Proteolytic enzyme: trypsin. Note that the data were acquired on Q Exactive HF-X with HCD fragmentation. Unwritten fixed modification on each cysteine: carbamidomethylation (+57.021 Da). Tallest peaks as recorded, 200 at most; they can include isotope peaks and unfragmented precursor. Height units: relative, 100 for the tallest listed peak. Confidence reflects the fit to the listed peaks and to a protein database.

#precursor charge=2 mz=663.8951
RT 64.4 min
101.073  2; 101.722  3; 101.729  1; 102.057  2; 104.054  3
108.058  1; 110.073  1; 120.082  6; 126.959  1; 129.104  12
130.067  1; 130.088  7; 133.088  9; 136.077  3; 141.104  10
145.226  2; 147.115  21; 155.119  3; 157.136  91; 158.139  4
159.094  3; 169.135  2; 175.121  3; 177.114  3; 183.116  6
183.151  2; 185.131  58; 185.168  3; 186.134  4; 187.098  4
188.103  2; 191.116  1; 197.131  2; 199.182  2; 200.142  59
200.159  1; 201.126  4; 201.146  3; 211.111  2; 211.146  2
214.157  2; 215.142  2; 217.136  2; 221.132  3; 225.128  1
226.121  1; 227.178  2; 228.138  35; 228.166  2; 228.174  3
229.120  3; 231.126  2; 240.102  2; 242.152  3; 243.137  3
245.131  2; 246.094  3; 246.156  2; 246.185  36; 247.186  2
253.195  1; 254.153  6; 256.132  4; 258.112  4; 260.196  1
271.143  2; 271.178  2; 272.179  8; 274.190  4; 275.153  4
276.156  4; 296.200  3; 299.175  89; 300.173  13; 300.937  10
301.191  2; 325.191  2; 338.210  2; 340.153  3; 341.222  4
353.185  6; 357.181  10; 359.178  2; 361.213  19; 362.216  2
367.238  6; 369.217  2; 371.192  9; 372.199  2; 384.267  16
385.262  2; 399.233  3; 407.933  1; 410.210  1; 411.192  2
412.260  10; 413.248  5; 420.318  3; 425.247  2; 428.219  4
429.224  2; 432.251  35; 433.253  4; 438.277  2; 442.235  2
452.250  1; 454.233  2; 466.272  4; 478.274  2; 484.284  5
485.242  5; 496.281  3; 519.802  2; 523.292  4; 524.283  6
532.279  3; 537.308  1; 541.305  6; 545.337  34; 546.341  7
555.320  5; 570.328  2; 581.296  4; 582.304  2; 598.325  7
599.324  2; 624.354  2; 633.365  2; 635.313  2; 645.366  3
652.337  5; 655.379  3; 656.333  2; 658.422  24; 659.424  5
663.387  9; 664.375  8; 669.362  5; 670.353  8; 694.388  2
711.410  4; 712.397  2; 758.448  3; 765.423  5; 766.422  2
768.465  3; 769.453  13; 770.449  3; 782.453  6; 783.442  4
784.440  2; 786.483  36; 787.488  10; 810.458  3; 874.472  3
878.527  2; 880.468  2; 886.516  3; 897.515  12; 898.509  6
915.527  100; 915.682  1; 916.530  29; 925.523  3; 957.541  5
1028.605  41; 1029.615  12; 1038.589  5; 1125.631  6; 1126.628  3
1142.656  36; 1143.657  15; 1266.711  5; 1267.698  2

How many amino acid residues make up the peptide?
A total of 12 residues.

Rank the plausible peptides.
- ALNIEQIIADVK (prob. 0.99)

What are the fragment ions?
imm. Q 101.073 | imm. E 102.057 | y1-H2O 129.104 | y1-NH3 130.088 | y1 147.115 | a2 157.136 | a2 M+1 158.139 | b2 185.131 | b2 M+1 186.134 | int. II-CO 199.182 | int. LN-CO 200.142 | int. LN-CO M+1 201.146 | int. QI-CO 214.157 | int. IE-CO 215.142 | int. IE-H2O 225.128 | int. II 227.178 | int. LN 228.138 | y2-H2O 228.174 | int. EQ-H2O 240.102 | int. QI 242.152 | int. IE 243.137 | y2 246.185 | y2 M+1 247.186 | int. EQ 258.112 | a3 271.178 | b3 299.175 | int. LNI 341.222 | int. NIE 357.181 | y3 361.213 | y3 M+1 362.216 | a4 384.267 | b4 412.260 | int. IIAD 413.248 | y4 432.251 | y4 M+1 433.253 | int. IEQI 484.284 | int. NIEQ 485.242 | b5-H2O 523.292 | b5-NH3 524.283 | b5 541.305 | y5 545.337 | y5 M+1 546.341 | b6-NH3 652.337 | prec-NH3^2 655.379 | y6 658.422 | y6 M+1 659.424 | b6 669.362 | b7-NH3 765.423 | b7-NH3 M+1 766.422 | y7-H2O 768.465 | y7-NH3 769.453 | y7-NH3 M+1 770.449 | b7 782.453 | y7 786.483 | y7 M+1 787.488 | y8-H2O 897.515 | y8 915.527 | y8 M+1 916.530 | y9 1028.605 | y9 M+1 1029.615 | y10-NH3 1125.631 | y10-NH3 M+1 1126.628 | y10 1142.656 | y10 M+1 1143.657

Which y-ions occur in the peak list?
y1, y2, y3, y4, y5, y6, y7, y8, y9 and y10.

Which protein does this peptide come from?
Large ribosomal subunit protein bL12 (rplL, A0A2R7ZU75, Carnobacterium divergens), residues 2 to 13.